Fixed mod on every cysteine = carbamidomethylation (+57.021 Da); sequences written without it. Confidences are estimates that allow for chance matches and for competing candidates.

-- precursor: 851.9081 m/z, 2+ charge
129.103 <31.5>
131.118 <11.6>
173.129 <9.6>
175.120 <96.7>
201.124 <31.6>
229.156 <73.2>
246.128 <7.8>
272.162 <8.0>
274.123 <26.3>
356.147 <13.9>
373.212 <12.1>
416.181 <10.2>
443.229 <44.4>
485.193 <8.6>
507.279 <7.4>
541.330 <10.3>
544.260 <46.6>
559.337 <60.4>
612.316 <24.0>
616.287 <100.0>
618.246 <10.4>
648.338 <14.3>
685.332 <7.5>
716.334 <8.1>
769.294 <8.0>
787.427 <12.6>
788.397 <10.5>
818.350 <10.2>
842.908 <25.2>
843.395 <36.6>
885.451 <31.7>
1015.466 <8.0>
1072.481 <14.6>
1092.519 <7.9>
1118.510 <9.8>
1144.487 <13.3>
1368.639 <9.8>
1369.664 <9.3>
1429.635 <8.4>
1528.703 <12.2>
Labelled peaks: y1 at 175.120, y4 at 559.337, y7 at 885.451, y7++ at 443.229, y9++ at 544.260, y12++ at 716.334, b2 at 201.124, b3 at 272.162, b4 at 373.212, b6 at 616.287, b8 at 818.350, b11 at 1144.487, b14 at 1528.703, y4-H2O at 541.330, a2 at 173.129, parent-H2O++ at 842.908, parent-NH3++ at 843.395, int(ATQD) at 416.181
Candidate: SLATQDSDNPDLRDR (confidence 0.99)
Mods: none
Formula: C67H111N23O29
Precursor mass error: +5.8 ppm
Intensity explained: 63%
Bond coverage: 7 of 14
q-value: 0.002
Protein's organism: Nematostella vectensis
Observed mass: 1701.802 Da
Residues whose order the peaks leave open: S1-L2, Q5-D6, S7-D8, N9-D11, L12-D14

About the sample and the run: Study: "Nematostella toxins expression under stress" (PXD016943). This one is from Nematostella vectensis. The sample: material: whole polyps (3 females pooled); strain: North Carolina population; treatment: control (20 °C, normal conditions). Digestion was done with trypsin. For these measurements the instrument was Q Exactive and fragmentation was done by HCD.